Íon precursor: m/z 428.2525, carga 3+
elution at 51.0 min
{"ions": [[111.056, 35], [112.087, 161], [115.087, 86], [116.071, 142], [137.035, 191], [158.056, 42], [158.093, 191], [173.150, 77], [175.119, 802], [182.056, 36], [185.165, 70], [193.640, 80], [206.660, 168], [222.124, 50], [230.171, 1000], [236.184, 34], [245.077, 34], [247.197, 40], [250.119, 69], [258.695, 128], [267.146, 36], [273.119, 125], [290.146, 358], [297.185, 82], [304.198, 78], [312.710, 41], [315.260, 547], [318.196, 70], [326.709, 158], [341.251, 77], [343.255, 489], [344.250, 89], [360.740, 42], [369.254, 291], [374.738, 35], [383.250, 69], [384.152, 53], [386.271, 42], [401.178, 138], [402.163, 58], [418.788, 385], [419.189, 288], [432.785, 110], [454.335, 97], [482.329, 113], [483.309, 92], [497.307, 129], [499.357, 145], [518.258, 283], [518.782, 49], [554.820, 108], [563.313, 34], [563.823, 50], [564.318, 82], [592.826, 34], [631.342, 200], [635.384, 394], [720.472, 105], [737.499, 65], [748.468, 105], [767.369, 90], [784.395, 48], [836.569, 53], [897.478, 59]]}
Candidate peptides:
#1 (tmt)-RIH(ox)LVEDR: fairly high
PTMs: a TMT 6/10/11-plex tag on the N-terminus and oxidation on H3
Molecular formula: C52[13C]4H96N17[15N]O16
Mass error: +0.0 ppm
Intensity explained: 58%
Cleavages seen: 7 of 7
Source protein: Serine-arginine protein 55 (B52, P26686)
Protein's organism: Drosophila melanogaster
Neutral mass: 1281.736 Da
Residues whose order the peaks leave open: none
Matched peaks: 175.12 (y1), 290.15 (y2), 419.19 (y3), 518.26 (y4), 631.34 (y5), 784.40 (y6), 897.48 (y7), 386.27 (b1), 193.64 (b1²⁺), 499.36 (b2), 326.71 (b3²⁺), 383.25 (b4²⁺), 432.79 (b5²⁺), 497.31 (b6²⁺), 554.82 (b7²⁺), 158.09 (y1-NH3), 273.12 (y2-NH3), 401.18 (y3-H2O), 402.16 (y3-NH3), 767.37 (y6-NH3), 482.33 (b2-NH3), 635.38 (b3-NH3), 318.20 (b3-NH3²⁺), 748.47 (b4-NH3), 374.74 (b4-NH3²⁺), 245.08 (internal ED), 267.15 (internal IH(ox)), 112.09 (Imm-R-NH3), 230.17 (cleaved tag)

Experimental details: The sample was sourced from Drosophila melanogaster. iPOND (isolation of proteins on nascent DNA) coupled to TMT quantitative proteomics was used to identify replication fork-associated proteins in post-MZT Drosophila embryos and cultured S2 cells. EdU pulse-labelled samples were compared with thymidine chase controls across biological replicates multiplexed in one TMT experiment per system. The sample: extract: iPOND streptavidin pull-down of EdU-labelled nascent chromatin; multiplexed conditions: EdU pulse and thymidine chase replicates. Proteolytic enzyme: trypsin. Peptide fragmentation: HCD.